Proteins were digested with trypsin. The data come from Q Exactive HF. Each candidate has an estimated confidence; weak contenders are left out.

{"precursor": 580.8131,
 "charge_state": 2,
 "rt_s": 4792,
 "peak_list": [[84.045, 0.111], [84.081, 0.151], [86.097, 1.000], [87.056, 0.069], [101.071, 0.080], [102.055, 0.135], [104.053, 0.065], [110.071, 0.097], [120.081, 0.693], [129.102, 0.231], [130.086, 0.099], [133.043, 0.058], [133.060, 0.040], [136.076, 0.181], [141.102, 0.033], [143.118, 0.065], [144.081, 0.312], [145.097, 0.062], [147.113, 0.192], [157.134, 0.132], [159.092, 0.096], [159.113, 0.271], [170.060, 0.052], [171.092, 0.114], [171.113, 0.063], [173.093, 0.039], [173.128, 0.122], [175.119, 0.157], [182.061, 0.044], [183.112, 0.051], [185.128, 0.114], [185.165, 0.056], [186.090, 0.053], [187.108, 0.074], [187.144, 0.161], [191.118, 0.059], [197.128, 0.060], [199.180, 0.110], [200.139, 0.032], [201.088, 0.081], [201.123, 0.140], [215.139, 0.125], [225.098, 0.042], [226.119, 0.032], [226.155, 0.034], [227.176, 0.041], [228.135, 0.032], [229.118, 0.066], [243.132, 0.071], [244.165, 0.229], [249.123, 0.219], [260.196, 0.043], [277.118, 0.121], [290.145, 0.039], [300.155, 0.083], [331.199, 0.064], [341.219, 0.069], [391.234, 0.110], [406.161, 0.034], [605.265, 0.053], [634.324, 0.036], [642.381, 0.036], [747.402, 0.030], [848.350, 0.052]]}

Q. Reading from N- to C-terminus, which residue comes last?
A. Lysine, written K.

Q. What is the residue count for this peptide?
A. Residues: 10.

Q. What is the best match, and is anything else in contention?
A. {"FEELGLEVPK": 0.99}

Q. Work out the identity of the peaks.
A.
* 84.045 = imm(E-H2O)
* 84.081 = imm(K-NH3)
* 86.097 = imm(L/I)
* 102.055 = imm(E)
* 120.081 = imm(F)
* 129.102 = y1-H2O
* 130.086 = y1-NH3
* 147.113 = y1
* 226.155 = y2-H2O
* 244.165 = y2
* 249.123 = a2
* 277.118 = b2
* 300.155 = ELG internal
* 406.161 = b3
* 642.381 = y6

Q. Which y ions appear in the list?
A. y1, y2 and y6.

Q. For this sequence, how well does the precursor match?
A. Taking 580.8135 as the calculated m/z, the error equals -0.7 ppm.